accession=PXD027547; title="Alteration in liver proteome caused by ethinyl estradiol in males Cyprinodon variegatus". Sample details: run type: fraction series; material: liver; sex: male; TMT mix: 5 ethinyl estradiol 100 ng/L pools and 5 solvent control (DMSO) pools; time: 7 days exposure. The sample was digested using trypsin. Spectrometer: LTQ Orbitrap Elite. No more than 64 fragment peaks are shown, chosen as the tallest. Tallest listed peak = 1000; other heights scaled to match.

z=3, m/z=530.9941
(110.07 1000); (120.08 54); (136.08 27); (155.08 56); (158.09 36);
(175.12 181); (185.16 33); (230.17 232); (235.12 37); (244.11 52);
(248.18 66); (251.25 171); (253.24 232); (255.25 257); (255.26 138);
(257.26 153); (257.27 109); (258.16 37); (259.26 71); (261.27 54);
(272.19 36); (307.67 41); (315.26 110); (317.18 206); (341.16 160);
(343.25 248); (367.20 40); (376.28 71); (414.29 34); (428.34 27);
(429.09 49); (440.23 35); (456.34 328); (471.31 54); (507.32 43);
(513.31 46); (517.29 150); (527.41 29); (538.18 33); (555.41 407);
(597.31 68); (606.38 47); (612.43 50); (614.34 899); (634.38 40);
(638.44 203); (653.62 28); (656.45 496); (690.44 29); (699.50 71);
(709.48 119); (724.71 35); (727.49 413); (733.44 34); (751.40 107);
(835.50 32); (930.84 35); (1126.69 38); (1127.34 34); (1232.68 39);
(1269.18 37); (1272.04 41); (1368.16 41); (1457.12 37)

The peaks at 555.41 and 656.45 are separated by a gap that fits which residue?
Gap of 101.04 observed, consistent with residue mass 101.05 for threonine (T).

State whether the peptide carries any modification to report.
Yes: a TMT 6/10/11-plex tag on the N-terminus.

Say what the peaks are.
H immonium	110.07
internal-PG	155.08
y1-NH3	158.09
y1	175.12
tag ion	230.17
internal-HP	235.12
internal-GW	244.11
y5++	307.67
a1	315.26
internal-PGW	341.16
b1	343.25
a2	428.34
internal-PGWV	440.23
b2	456.34
y4	517.29
a3	527.41
b3	555.41
y5-NH3	597.31
y5	614.34
b4-H2O	638.44
b4	656.45
a5	699.50
b5-H2O	709.48
b5	727.49
y6	751.40

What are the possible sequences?
[TMT6plex]-ILVTAIHPGWVR (high)